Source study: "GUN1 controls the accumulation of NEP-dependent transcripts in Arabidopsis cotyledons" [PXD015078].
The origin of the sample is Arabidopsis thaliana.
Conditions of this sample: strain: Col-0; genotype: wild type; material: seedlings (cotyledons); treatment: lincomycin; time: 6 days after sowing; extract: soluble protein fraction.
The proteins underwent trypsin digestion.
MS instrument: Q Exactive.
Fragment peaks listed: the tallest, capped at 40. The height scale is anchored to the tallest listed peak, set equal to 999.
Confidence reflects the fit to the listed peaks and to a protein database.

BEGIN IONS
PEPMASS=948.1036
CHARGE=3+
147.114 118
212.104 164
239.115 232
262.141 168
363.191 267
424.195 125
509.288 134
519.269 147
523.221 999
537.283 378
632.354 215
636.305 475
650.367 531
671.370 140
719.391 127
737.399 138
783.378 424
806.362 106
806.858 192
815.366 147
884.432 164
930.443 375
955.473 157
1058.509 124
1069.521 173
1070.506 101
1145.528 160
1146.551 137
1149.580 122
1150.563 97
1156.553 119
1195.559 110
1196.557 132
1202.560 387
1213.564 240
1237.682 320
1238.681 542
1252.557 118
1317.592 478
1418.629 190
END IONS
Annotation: 147.114 -> y1 +K; 262.141 -> y2 +D; 363.191 -> y3 +T; 523.221 -> y4 +C(cam); 636.305 -> y5 +I; 783.378 -> y6 +F; 930.443 -> y7 +F; 1058.509 -> y8 +Q; 1145.528 -> y9 +S; 1202.560 -> y10 +G; 1317.592 -> y11 +N(deam); 1418.629 -> y12 +T; 815.366 -> y14++ +PN; 239.115 -> b2 +HT; 424.195 -> b5 +GAG; 537.283 -> b6 +I; 650.367 -> b7 +L; 737.399 -> b8 +S; 884.432 -> b9 +M(ox); 955.473 -> b10 +A; 1069.521 -> b11 +N; 1156.553 -> b12 +S; 1213.564 -> b13 +G; 806.362 -> y14-H2O++; 806.858 -> y14-NH3++; 519.269 -> b6-H2O; 632.354 -> b7-H2O; 719.391 -> b8-H2O; 1149.580 -> b13-CH4SO; 1195.559 -> b13-H2O; 1196.557 -> b13-NH3; 509.288 -> a6; 212.104 -> PN internal
Peptide candidates:
  HTGAGILSM(ox)ANSGPNTN(deam)GSQFFIC(cam)TDK (99%)
Explained intensity: 85%
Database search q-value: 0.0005
Organism: Arabidopsis thaliana
Measured neutral mass: 2841.289 Da
Residues the ladder does not order: H1-T2, G3-G5, P14-N15